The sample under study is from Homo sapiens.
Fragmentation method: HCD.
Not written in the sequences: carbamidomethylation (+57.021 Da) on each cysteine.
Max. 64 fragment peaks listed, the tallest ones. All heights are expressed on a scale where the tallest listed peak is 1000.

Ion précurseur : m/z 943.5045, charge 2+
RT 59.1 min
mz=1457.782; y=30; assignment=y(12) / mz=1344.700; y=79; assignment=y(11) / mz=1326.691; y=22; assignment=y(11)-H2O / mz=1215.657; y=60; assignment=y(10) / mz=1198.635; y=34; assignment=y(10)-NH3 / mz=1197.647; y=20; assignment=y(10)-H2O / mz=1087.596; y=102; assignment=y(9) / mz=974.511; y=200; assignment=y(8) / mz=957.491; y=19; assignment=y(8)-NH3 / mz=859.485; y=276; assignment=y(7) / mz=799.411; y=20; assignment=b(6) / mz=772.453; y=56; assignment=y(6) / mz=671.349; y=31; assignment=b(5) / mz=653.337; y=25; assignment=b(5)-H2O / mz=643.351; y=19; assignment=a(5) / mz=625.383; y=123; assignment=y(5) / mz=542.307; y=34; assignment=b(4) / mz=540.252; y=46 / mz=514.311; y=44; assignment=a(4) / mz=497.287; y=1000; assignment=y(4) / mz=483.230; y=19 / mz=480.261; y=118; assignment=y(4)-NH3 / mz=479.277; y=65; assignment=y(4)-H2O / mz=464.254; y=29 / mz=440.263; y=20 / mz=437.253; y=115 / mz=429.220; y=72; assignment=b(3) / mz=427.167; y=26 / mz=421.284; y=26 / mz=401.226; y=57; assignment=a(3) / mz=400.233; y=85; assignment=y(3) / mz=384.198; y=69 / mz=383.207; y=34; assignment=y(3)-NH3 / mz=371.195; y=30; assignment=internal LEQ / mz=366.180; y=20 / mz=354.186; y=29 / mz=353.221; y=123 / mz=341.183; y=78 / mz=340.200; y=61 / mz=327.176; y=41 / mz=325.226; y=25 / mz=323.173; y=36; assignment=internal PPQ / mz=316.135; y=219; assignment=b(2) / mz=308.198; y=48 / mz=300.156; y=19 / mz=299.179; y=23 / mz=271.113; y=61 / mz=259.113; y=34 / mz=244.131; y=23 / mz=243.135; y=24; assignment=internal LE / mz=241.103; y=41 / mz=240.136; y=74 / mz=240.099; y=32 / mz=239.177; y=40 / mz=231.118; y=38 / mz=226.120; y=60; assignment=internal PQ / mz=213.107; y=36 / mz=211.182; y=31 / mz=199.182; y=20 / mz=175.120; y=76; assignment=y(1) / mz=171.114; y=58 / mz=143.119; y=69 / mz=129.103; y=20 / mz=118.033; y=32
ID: [Acetyl]-LCLLEQIDSFKPPQR (almost certain)
PTMs: acetylation on the N-terminus | Chemical formula: C84H136N22O25S | Intensity explained: 68% | Backbone bonds with an ion: 12 of 14 | Protein match: HBS1-like protein (HBS1L, Q9Y450) | Measured neutral mass: 1884.994 Da | Order not shown by the fragments: L1-C2, P13-Q14